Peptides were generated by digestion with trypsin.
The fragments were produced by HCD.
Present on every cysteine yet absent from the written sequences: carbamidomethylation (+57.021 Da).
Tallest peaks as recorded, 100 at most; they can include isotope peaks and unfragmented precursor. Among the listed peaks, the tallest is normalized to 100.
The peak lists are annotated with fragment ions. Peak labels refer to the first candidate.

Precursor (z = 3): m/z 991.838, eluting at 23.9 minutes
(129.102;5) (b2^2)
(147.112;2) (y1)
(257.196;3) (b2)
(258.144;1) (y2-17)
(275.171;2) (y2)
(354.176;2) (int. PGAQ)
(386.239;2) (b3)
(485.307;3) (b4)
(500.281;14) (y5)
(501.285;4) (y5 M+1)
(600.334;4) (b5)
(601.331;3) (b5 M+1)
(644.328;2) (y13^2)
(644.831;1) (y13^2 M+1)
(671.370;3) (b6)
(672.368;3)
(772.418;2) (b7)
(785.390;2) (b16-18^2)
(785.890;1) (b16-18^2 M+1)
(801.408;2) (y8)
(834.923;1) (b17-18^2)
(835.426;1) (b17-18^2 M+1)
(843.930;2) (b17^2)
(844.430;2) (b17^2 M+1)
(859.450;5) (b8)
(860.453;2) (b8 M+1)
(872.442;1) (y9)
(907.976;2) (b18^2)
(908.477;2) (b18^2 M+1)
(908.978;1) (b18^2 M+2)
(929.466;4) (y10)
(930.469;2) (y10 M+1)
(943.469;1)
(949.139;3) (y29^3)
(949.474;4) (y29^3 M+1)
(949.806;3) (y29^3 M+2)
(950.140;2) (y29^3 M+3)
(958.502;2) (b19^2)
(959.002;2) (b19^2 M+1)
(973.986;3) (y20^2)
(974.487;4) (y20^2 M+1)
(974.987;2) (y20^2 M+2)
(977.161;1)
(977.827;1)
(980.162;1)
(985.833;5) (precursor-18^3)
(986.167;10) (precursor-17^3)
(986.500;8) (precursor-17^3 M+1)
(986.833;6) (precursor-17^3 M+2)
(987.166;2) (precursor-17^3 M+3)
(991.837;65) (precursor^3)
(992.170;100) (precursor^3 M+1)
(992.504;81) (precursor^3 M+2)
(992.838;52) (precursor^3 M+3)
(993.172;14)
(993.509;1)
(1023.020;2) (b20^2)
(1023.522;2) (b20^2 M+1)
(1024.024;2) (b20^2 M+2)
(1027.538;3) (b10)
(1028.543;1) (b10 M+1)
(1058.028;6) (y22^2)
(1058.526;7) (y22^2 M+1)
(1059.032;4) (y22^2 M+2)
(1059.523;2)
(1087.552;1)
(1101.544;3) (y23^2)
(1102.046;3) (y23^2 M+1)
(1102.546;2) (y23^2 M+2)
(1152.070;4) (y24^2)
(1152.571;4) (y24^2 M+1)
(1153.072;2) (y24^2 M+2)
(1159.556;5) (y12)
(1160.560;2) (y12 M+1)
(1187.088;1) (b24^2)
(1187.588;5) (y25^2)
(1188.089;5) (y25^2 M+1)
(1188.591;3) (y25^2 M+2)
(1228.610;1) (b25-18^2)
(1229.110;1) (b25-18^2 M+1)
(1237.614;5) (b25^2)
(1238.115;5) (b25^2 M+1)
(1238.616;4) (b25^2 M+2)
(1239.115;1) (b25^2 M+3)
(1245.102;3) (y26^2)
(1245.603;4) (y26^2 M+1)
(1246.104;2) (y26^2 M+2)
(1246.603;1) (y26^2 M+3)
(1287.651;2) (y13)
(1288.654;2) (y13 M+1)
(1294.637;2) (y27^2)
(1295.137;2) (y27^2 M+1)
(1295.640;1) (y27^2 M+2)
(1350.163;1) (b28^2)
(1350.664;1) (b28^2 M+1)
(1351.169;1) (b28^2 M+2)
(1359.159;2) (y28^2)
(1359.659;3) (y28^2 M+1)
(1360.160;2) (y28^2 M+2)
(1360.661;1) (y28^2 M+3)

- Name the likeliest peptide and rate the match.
  KKEVDATSPAPSTSSTVKTEGAEATPGAQK
How sure: confident
Runners-up: none close